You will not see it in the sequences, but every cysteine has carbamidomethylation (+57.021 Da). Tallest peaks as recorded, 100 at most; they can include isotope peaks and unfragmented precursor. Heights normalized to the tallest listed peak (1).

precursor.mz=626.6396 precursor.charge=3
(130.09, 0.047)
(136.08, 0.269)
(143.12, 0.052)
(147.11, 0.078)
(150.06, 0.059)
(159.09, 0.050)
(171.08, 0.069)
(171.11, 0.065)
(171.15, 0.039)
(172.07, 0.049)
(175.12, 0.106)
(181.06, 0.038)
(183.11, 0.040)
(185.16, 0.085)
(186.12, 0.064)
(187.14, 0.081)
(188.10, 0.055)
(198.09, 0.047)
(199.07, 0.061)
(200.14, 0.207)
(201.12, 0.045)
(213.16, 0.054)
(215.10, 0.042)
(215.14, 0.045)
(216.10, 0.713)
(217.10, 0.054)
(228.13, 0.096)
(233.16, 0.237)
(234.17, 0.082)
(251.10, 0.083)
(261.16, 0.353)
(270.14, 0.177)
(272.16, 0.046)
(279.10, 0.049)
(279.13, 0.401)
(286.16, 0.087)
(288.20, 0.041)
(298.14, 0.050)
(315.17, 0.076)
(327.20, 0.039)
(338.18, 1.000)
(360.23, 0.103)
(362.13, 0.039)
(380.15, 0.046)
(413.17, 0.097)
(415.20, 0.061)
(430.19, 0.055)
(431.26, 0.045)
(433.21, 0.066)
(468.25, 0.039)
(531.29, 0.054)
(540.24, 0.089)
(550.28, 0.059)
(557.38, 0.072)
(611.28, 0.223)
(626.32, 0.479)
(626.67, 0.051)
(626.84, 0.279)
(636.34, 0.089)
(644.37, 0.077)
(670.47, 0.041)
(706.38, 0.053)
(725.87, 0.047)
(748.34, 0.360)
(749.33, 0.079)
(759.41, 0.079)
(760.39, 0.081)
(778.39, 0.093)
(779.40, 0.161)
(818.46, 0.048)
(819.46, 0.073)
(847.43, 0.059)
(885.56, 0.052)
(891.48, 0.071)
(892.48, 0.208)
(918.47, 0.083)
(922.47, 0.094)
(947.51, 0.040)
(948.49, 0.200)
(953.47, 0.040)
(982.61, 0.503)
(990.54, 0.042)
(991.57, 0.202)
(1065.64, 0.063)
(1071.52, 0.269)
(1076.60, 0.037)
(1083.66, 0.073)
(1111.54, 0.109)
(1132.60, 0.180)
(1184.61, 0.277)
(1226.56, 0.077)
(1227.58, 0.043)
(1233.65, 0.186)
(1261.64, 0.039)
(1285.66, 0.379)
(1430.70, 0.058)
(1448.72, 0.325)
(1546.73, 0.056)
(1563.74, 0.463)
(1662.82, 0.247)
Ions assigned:
y1 +R 175.12
y2 +Y 338.18
y4 +SD 540.24
y5 +A 611.28
y6 +H 748.34
y9 +D(-h2o)LL 1071.52
y10 +I 1184.61
y11 +T 1285.66
y12 +Y 1448.72
y13 +D 1563.74
y14 +V 1662.82
b2 +TN 216.10
b3 +V 315.17
b4 +D 430.19
y12-H2O 1430.70
b2-H2O 198.09
b2-NH3 199.07
b3-NH3 298.14
b4-NH3 413.17
a2 188.10
int. TI-CO 187.14
int. VD 215.10
int. TI 215.14
int. DY-CO 251.10
int. DY 279.10
int. DYT-H2O 362.13
int. DYT 380.15
immonium Y 136.08
b2 iso1 217.10
Suggested sequence: TNVDYTID(-h2o)LLHASDYR, 85%
Modified residues: dehydration on D8
Precursor error: +0.8 ppm
Share of listed intensity explained: 44%
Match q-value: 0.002
Observed mass: 1876.897 Da
Stretches of unproven order: T1-N2, D8-L10, S13-D14

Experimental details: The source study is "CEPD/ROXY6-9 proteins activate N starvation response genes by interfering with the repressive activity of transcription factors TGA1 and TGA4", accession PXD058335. The sample was obtained from Arabidopsis thaliana. The sample: strain: Col-0; material: root; treatment: biotin 150 µM, 1 h; extract: streptavidin pull-down of biotinylated proteins. Digestion of the proteins employed trypsin. Recorded on Q Exactive HF. Fragment peaks have been charge-reduced to 1+ wherever their charge could be determined.